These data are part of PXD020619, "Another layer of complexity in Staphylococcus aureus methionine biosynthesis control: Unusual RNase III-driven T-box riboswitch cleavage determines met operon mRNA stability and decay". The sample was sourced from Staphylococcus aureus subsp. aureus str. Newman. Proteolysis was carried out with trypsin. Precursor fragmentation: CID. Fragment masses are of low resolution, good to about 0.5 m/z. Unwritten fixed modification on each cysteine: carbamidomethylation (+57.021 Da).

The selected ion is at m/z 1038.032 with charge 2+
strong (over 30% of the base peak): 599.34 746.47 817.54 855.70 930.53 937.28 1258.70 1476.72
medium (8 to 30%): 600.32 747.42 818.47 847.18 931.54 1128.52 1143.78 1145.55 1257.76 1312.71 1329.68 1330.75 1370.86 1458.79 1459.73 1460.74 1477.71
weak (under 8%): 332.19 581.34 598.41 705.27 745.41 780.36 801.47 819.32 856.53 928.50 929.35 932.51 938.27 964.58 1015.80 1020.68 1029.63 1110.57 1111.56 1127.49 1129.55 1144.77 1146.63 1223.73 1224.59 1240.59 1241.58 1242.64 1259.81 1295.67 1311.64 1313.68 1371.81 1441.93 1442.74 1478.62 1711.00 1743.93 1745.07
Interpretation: SDYPNQINNVLAFPGIFR[Label:13C(6)15N(4)] - 99%
Modifications: a heavy SILAC label on R18; Chemical formula: C89[13C]6H141N21[15N]4O27; Intensity explained: 88%; Measured neutral mass: 2074.049 Da
Interpreted peaks: y2 (332.19); y5 (599.34); y6 (746.47); y7 (817.54); y8 (930.53); y10 (1143.78); y11 (1257.76); y12 (1370.86); y15^2 (855.70); y16^2 (937.28); b6 (705.27); b10 (1145.55); b11 (1258.70); b12 (1329.68); b13 (1476.72); b16 (1743.93); y5-H2O (581.34); b7-NH3 (801.47); b10-H2O (1127.49); b10-NH3 (1128.52); b11-NH3 (1241.58); b12-H2O (1311.64); b12-NH3 (1312.71); b13-H2O (1458.79); b13-NH3 (1459.73); y5 isotope (600.32); y6 isotope (747.42); y8 isotope (931.54); b10-NH3 isotope (1129.55); y10 isotope (1144.77); b10 isotope (1146.63); b11-NH3 isotope (1242.64); b11 isotope (1259.81); b12-NH3 isotope (1313.68); b12 isotope (1330.75); y12 isotope (1371.81); b13-NH3 isotope (1460.74); b13 isotope (1477.71); b16 isotope (1745.07)